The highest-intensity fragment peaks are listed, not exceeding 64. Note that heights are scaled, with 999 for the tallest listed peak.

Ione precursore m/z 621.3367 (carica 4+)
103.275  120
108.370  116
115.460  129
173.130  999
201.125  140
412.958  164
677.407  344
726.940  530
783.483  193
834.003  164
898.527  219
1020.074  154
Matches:
- SLDENQETIVLLESKNQRPLR (prob. 0.90)
Formula: C105H180N32O37; Calculated mass: 2481.3187 Da; Mass error: -0.4 ppm; Cleavages seen: 6 of 20; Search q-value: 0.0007; Protein match: Nestin (Nes, Q6P5H2); Taxon: Mus musculus; Observed mass: 2481.318 Da; Residues the ladder does not order: S1-L2, D3-Q6, L11-R21
What each peak is:
  173.130 a_2
  201.125 b_2
  677.407 y_11++
  726.940 y_12++
  783.483 y_13++
  834.003 y_14++
  898.527 y_15++

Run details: Sample from Mus musculus. Recorded for this sample: strain: mouse embryonic fibroblasts, K-Ras G12V; material: cells; extract: Hsc70 co-immunoprecipitation. Proteins were cut into peptides with trypsin. The mass spectrometer was Q Exactive.